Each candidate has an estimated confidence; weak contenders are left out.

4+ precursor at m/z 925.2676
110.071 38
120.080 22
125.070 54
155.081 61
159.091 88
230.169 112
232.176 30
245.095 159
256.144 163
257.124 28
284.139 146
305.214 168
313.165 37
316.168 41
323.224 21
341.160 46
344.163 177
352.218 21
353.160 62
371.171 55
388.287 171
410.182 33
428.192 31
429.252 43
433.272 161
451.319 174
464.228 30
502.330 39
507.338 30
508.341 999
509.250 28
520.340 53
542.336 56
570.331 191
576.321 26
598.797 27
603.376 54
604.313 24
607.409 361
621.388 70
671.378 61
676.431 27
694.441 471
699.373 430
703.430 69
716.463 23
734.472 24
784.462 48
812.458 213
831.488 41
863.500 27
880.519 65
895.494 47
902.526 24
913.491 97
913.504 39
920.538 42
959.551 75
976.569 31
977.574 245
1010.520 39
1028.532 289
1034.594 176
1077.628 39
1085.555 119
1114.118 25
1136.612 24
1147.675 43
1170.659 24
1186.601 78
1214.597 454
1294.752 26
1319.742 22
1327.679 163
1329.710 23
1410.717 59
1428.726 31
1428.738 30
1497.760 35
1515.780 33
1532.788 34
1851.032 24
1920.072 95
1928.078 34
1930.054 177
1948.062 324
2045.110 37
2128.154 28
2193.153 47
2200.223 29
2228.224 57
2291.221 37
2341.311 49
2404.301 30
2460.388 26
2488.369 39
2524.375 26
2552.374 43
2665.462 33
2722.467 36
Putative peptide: (+304.21)-QHEITDGEITSK(+304.21)PM(+15.99)VLFLGPWSVGK(+304.21)
P(correct): 99%
Alternative assignments: none close
Mods: a TMTpro tag on the N-terminus, a TMTpro tag on K12, oxidation on M14 and a TMTpro tag on K25
Monoisotopic mass: 3697.0371 Da
Intensity explained: 80%
Cleavages seen: 22 of 24
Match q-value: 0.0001
Protein's organism: Mus musculus
Observed mass: 3697.041 Da
Explained peaks:
ion	m/z
y1	451.319
y2	508.341
y3	607.409
y4	694.441
y5	880.519
y6	977.574
y7	1034.594
y8	1147.675
y9	1294.752
b1	433.272
b2	570.331
b3	699.373
b4	812.458
b5	913.504
b6	1028.532
b7	1085.555
b8	1214.597
b9	1327.679
b10	1428.726
b12	1948.062
b13	2045.110
b15	2291.221
b16	2404.301
y4-H2O	676.431
y5-NH3	863.500
b5-H2O	895.494
b6-H2O	1010.520
b8-H2O^2	598.797
b10-H2O	1410.717
b11-H2O	1497.760
b12-H2O	1930.054
b14-CH4SO	2128.154
a2	542.336
a3	671.378
a4	784.462
a8	1186.601
a12	1920.072
int(GP)	155.081
int(PM(+15.99))	245.095
int(PW-CO)	256.144
int(PW)	284.139
int(GPW)	341.160
int(PM(+15.99)V)	344.163
int(PWS-H2O)	353.160
int(PWS)	371.171
int(GPWS)	428.192
int(SK(+304.21)-H2O)	502.330
int(SK(+304.21))	520.340
int(TSK(+304.21)-H2O)	603.376
int(PM(+15.99)VLF)	604.313
int(TSK(+304.21))	621.388
int(ITSK(+304.21))	734.472
immonium H	110.071
immonium F	120.080
immonium W	159.091
tag ion	305.214

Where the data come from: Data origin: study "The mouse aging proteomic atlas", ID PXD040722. The sample was obtained from Mus musculus. Tissue pulverised in liquid nitrogen; whole-tissue lysate in Laemmli buffer or low-soluble fraction after SDS/water washes; S-Trap trypsin digestion, TMT16plex labelling, high-pH RP fractionation; nano-LC C18 on Orbitrap Fusion Lumos, positive DDA. enzyme=trypsin. Instrument: Orbitrap Fusion Lumos.